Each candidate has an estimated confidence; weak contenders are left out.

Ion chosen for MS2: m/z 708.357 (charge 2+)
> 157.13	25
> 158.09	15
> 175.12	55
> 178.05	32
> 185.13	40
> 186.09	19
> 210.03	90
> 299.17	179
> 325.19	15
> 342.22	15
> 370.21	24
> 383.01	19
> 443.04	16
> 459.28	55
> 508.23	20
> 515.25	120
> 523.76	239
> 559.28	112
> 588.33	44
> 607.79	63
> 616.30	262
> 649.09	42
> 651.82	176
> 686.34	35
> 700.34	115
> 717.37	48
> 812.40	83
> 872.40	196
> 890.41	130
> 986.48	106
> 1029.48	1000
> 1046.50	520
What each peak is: y1 +R (175.12), y3 +QR (459.28), y5 +EE (717.37), y8 +PTM (1046.50), y8²⁺ (523.76), y9²⁺ +A (559.28), y10²⁺ +N (616.30), y11²⁺ +A (651.82), b2 +LA (185.13), b3 +N (299.17), b4 +A (370.21), y1-NH3 (158.09), y5-NH3 (700.34), y8-NH3 (1029.48), y8-NH3²⁺ (515.25), y10-NH3²⁺ (607.79), a2 (157.13), a4 (342.22), internal-AN (186.09)
Candidate: LANAPTMEEQRR (0.99)
Molecular formula: C57H98N20O20S; Backbone bonds with an ion: 7 of 11; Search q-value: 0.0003; Protein match: Betaine lipid synthase (BTA1, Q6DN05); Position in protein: 437-448; Organism: Chlamydomonas reinhardtii

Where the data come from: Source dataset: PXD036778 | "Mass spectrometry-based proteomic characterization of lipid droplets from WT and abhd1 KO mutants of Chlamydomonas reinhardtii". The sample comes from Chlamydomonas reinhardtii. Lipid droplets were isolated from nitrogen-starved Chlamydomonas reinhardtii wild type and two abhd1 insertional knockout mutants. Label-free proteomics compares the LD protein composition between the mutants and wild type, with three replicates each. Digestion protease: trypsin. The experiment used Q Exactive HF as its mass spectrometer.